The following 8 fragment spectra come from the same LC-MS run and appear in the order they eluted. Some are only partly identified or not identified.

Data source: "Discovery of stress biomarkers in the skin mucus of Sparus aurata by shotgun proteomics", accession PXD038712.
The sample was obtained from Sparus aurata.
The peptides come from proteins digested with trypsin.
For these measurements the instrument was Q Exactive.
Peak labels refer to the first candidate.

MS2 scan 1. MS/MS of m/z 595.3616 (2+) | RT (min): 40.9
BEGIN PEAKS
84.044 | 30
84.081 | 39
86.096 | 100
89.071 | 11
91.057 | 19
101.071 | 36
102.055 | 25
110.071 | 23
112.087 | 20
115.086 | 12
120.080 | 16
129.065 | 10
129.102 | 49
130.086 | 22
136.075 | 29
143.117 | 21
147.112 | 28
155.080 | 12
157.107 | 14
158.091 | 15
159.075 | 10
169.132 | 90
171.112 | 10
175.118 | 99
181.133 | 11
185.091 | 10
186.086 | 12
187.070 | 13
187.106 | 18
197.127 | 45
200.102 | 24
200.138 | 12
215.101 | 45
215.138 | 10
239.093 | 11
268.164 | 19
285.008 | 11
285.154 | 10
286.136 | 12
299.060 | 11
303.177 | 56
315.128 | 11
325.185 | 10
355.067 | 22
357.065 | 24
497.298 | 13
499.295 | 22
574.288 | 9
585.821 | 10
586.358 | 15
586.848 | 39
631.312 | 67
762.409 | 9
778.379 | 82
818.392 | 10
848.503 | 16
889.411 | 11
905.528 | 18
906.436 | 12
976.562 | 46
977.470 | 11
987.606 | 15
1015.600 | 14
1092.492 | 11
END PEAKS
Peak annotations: 175.12 y1+ | 499.30 y4+ | 497.30 y9++ | 197.13 b2+ | 268.16 b3+ | 325.19 b4+ | 1015.60 b10+ | 157.11 y1-H2O+ | 158.09 y1-NH3+ | 848.50 y7-NH3+ | 905.53 y8-NH3+ | 976.56 y9-NH3+ | 169.13 a2+ | 987.61 a10+ | 586.36 prec-H2O++ | 586.85 prec-NH3++ | 84.04 imm(Q-NH3) | 86.10 imm(L/I) | 101.07 imm(Q) | 112.09 imm(R-NH3)
Suggested sequence: PVAGPLRPQVR [0.99]

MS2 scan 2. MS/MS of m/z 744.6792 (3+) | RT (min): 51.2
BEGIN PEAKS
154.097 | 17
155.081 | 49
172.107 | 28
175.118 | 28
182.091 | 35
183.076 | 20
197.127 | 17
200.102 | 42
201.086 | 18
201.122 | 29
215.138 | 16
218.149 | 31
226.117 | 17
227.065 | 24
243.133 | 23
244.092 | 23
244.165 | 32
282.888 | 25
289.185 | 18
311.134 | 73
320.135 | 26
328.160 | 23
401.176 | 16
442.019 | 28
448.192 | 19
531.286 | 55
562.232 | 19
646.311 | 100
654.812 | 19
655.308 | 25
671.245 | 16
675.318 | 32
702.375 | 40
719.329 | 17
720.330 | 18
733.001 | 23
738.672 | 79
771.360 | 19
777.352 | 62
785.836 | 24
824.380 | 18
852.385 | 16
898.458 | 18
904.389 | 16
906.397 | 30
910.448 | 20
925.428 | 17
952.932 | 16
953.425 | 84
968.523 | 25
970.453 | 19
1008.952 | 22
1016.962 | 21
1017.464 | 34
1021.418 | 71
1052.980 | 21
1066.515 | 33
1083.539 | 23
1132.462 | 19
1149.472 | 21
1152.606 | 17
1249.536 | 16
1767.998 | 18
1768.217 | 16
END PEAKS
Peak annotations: 218.15 y2+ | 289.19 y3+ | 531.29 y5+ | 646.31 y6+ | 777.35 y7+ | 906.40 y8+ | 1021.42 y9+ | 1149.47 y10+ | 952.93 y16++ | 1016.96 y17++ | 200.10 b2+ | 328.16 b3+ | 970.45 b8+ | 1083.54 b9+ | 201.12 y2-NH3+ | 1132.46 y10-NH3+ | 182.09 b2-H2O+ | 183.08 b2-NH3+ | 311.13 b3-NH3+ | 824.38 b7-NH3+ | 953.43 b8-NH3+ | 1066.52 b9-NH3+ | 654.81 b11-H2O++ | 719.33 b12-H2O++ | 172.11 a2+ | 738.67 prec-H2O+++ | 215.14 int LE-CO | 243.13 int LE | 244.09 int QD | 401.18 int ERD | 655.31 b11-H2O++ isotope | 1017.46 y17++ isotope
Suggested sequence: QAQLERDELQDEMN[Deamidated]NQAAK [0.98]

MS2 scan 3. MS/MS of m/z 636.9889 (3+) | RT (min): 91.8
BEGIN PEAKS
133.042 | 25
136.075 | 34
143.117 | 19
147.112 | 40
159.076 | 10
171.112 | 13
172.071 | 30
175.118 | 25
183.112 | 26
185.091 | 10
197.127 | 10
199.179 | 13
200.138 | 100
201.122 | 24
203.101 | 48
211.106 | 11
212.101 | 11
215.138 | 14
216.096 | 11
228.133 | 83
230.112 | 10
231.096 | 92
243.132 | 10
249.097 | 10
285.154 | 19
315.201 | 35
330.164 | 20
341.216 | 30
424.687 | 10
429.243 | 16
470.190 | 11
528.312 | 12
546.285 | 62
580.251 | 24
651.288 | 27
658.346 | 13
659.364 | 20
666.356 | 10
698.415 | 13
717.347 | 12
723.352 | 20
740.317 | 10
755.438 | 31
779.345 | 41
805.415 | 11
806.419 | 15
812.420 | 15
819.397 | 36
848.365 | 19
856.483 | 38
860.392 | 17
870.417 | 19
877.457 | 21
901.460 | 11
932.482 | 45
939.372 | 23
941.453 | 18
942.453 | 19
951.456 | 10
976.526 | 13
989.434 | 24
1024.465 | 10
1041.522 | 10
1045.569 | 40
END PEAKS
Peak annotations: 147.11 y1+ | 315.20 y3+ | 429.24 y4+ | 528.31 y5+ | 698.42 y7+ | 755.44 y8+ | 856.48 y9+ | 580.25 b4+ | 651.29 b5+ | 779.35 b6+ | 939.37 b7+ | 470.19 b7++ | 200.14 y2-H2O+ | 201.12 y2-NH3+ | 216.10 int TGG | 228.13 int GGL | 133.04 imm(C(cam)) | 136.08 imm(Y)
Suggested sequence: RYMEAQC[Carbamidomethyl]LTGGLVNPAK at M+1 [0.99]

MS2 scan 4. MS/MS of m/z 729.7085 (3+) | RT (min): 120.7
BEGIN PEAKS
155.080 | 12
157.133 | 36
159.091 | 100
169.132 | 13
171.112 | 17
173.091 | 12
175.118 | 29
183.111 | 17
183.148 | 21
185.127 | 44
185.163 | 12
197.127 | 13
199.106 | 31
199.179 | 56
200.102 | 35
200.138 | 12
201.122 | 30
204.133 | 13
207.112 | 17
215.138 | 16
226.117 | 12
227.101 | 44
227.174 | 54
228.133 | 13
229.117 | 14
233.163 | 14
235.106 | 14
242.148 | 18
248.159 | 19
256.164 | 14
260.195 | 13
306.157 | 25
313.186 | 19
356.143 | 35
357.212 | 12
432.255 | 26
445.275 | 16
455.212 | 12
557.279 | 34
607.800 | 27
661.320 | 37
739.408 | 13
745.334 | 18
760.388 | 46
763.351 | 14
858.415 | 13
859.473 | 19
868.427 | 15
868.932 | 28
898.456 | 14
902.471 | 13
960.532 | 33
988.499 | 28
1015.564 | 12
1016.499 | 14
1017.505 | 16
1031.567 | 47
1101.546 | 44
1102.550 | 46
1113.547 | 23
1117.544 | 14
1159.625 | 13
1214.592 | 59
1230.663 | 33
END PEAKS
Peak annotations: 175.12 y1+ | 432.26 y4+ | 661.32 y6+ | 760.39 y7+ | 988.50 y9+ | 1117.54 y10+ | 1214.59 y11+ | 607.80 y11++ | 185.13 b2+ | 313.19 b3+ | 745.33 b7+ | 858.42 b8+ | 157.13 a2+ | 356.14 int PEE | 455.21 int PEEV
Suggested sequence: IAQSESELIPEEVVNDSGLR at M+2 [0.99]

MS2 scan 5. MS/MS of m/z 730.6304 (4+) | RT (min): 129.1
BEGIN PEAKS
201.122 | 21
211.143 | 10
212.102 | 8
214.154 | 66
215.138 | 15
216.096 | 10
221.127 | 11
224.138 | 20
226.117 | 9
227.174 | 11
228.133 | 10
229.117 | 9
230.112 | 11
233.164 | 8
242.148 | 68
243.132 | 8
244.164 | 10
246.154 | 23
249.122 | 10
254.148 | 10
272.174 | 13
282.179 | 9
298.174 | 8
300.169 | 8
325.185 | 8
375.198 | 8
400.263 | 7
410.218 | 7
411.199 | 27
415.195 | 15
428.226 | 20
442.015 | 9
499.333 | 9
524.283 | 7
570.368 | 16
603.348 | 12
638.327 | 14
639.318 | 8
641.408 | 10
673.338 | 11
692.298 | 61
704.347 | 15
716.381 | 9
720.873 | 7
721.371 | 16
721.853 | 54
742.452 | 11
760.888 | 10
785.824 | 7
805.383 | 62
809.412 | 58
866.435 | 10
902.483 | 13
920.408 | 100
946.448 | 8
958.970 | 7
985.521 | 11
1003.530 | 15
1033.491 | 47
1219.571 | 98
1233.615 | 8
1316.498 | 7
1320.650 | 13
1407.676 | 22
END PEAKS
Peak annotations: 244.16 y2+ | 400.26 y3+ | 499.33 y4+ | 570.37 y5+ | 641.41 y6+ | 742.45 y7+ | 902.48 y8+ | 1003.53 y9+ | 1233.62 y11+ | 1320.65 y12+ | 1407.68 y13+ | 704.35 y13++ | 760.89 y14++ | 809.41 y15++ | 866.44 y16++ | 958.97 y18++ | 242.15 b3+ | 603.35 b6+ | 224.14 b3-H2O+ | 985.52 b10-NH3+ | 214.15 a3+ | 298.17 int PLS | 325.19 int NPL
Suggested sequence: LAGLTFITNANANPLSSTETC[Carbamidomethyl]TAAVRPK at M+1 [0.80]; alternatively LAGLTFITN[Deamidated]ANANPLSSTETC[Carbamidomethyl]TAAVRPK [0.15]
Deamidation and a 13C precursor both add about 1 Da.

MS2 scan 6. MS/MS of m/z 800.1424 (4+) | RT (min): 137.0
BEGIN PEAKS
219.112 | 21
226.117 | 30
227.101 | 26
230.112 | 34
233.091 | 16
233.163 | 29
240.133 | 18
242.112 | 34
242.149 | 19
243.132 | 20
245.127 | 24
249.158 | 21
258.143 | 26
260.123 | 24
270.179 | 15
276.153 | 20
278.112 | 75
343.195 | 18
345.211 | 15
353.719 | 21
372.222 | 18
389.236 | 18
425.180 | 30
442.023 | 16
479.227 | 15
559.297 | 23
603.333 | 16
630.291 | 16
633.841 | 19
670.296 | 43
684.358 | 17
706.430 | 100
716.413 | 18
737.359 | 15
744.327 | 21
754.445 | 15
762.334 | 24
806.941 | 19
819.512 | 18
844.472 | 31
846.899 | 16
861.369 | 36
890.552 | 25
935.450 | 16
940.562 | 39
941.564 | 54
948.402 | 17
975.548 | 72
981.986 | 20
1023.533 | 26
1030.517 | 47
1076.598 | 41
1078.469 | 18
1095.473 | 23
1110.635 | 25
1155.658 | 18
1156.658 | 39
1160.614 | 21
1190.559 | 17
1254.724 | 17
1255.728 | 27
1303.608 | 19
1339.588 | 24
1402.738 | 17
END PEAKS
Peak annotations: 276.15 y2+ | 389.24 y3+ | 603.33 y5+ | 716.41 y6+ | 844.47 y7+ | 1160.61 y10+ | 278.11 b2+ | 1190.56 b10+ | 258.14 y2-H2O+ | 670.30 b6-H2O+ | 630.29 b11-H2O++
Suggested sequence: YNATTHFNQLSVIEGETMSTQQIDVIEK at M+1 [0.85]

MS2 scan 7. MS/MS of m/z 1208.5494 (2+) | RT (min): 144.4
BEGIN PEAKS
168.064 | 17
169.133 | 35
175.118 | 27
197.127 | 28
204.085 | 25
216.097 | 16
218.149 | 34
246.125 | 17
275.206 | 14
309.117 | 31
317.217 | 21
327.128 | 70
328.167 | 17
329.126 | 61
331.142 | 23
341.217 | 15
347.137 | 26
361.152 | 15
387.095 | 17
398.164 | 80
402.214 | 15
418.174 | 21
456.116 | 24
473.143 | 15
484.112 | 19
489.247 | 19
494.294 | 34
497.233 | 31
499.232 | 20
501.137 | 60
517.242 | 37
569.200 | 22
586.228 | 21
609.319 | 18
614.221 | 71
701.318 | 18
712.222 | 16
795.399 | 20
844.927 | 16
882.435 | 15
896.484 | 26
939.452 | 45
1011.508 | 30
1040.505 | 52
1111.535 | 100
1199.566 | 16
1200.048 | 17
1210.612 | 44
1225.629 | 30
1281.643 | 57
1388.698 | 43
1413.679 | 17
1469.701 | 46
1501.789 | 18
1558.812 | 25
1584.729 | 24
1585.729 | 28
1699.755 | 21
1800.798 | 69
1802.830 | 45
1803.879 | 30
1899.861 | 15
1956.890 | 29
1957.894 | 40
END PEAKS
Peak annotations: 218.15 y2+ | 317.22 y3+ | 896.48 y8+ | 1011.51 y9+ | 1225.63 y11+ | 1388.70 y12+ | 1501.79 y13+ | 1558.81 y14+ | 387.10 b3+ | 501.14 b4+ | 614.22 b5+ | 484.11 b4-NH3+ | 712.22 b6-NH3+ | 473.14 a4+ | 586.23 a5+ | 1200.05 prec-NH3++
Suggested sequence: C[Pyro-carbamidomethyl]ENNIDEGLYTLDHVEDVVAK [0.70]

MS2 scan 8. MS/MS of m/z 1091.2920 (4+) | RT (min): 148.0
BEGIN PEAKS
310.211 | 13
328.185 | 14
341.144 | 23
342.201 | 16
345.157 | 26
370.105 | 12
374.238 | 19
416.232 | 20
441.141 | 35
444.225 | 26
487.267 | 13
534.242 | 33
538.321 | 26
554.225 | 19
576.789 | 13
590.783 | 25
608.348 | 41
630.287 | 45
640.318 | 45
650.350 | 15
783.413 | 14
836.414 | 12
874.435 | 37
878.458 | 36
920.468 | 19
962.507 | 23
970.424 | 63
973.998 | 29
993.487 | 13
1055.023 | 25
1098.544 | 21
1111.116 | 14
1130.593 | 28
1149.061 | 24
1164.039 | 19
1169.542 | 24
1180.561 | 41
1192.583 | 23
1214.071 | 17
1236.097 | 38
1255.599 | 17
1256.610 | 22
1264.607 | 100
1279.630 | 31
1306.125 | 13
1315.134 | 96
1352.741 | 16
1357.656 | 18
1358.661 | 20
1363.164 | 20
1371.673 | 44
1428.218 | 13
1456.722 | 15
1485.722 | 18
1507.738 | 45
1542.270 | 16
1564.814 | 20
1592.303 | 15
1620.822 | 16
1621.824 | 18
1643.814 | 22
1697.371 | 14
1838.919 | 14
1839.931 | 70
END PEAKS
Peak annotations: 374.24 y4+ | 608.35 y6+ | 1352.74 y12+ | 1564.81 y14+ | 1055.02 y18++ | 1098.54 y19++ | 1149.06 y20++ | 1192.58 y21++ | 1236.10 y22++ | 1264.61 y23++ | 1315.13 y24++ | 1371.67 y25++ | 1428.22 y26++ | 1485.72 y27++ | 1542.27 y28++ | 345.16 b4+ | 444.23 b5+ | 630.29 b7+ | 970.42 b10+ | 1180.56 b12+ | 1279.63 b13+ | 1507.74 b15+ | 1620.82 b16+ | 1255.60 y23-H2O++ | 1306.13 y24-H2O++ | 1363.16 y25-NH3++ | 416.23 a5+ | 310.21 int PLV | 328.19 int VLD | 341.14 int PEN | 342.20 int LDI | 538.32 int PLVLD | 650.35 int PENPLV | 1621.82 b16+ isotope
Suggested sequence: GVGMVADPENPLVLDILTGSSTSYSFFPDRPISQYPHAVGK [0.90]